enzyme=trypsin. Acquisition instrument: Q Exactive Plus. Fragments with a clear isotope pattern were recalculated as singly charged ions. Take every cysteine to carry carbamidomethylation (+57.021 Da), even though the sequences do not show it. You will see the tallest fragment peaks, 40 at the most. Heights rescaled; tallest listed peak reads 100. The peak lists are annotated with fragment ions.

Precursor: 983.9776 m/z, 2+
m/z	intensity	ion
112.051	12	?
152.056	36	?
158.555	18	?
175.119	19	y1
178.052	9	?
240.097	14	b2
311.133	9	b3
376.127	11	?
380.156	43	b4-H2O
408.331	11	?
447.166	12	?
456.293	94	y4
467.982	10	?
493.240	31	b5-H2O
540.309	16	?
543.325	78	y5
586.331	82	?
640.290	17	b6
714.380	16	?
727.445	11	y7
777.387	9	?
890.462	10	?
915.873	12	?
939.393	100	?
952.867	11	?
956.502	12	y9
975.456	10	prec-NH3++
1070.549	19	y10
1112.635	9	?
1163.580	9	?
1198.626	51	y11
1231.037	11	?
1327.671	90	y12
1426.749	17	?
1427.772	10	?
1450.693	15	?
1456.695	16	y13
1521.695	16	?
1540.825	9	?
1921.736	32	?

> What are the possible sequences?
- [Gln->pyro-Glu]-QQASLEEQNNDALSPAIR, 99%